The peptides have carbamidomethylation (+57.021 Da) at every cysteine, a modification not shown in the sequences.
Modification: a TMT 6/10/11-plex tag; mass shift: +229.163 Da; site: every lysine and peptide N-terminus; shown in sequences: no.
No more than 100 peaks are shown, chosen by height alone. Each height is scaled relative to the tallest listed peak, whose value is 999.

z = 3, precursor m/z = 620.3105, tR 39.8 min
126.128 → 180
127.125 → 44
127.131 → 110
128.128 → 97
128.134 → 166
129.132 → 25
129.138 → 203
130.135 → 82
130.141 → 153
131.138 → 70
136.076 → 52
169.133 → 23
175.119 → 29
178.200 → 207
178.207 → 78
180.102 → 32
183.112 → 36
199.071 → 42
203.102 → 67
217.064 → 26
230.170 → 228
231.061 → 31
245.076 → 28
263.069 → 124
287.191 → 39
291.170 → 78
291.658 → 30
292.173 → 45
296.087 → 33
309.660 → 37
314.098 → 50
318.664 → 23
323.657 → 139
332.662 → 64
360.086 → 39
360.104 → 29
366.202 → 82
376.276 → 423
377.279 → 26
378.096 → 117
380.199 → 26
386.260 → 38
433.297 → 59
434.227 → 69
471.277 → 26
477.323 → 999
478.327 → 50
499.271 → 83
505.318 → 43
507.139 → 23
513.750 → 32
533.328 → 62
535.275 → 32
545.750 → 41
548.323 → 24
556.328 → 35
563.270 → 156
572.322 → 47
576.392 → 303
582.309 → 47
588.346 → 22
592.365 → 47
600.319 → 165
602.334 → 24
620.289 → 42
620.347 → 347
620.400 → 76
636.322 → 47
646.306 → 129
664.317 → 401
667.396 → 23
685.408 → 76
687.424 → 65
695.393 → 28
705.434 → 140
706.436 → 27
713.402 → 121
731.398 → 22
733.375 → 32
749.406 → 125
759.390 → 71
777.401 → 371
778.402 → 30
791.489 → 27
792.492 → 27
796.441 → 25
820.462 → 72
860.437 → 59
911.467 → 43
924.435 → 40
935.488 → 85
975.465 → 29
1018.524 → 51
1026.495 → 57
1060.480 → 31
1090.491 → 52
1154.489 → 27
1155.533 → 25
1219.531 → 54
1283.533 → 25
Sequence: GM[Oxidation]ETIM[Oxidation]DDEVTK, probability 0.99
Modified residues: oxidation on M2 and oxidation on M6
Molecular formula: C71[13C]8H133N15[15N]2O29S2
Precursor error: -0.5 ppm
Backbone bonds with an ion: 11 of 11
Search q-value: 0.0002
Protein's organism: Mus musculus
Measured neutral mass: 1857.910 Da
Order not shown by the fragments: none
Identified fragments:
ion	m/z
reporter	126.128
reporter	127.125
reporter	127.131
reporter	128.128
reporter	128.134
reporter	129.132
reporter	129.138
reporter	130.135
reporter	130.141
reporter	131.138
whole tag	230.170
internal DD	231.061
internal DE	245.076
internal M[Oxidation]D	263.069
b1	287.191
internal DDE	360.104
y1	376.276
y1+i	377.279
internal M[Oxidation]DD	378.096
b2	434.227
y2	477.323
y2+i	478.327
b3-64	499.271
internal M[Oxidation]DDE	507.139
a3	535.275
b3	563.270
y3	576.392
b4-64	600.319
a4	636.322
b4-18	646.306
b4	664.317
y4-18	687.424
y4	705.434
y4+i	706.436
b5-64	713.402
a5	749.406
b5-18	759.390
b5	777.401
b5+i	778.402
y5	820.462
b6-64	860.437
b6	924.435
y6	935.488
b7-64	975.465
y7-64	1018.524
b8-64	1090.491
b8	1154.489
b9-64	1219.531
b9	1283.533

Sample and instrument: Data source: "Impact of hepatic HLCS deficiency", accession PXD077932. Sampled organism(s): Mus musculus. The sample: run type: fraction series; material: liver; genotype: Hlcs floxed; time: 24 h fasted; tmt mix: eGFP-injected control and iCre-injected Hlcs liver knockout; fraction: 7. Proteolysis: trypsin. The instrument was Orbitrap Fusion Lumos, and the fragmentation method was HCD.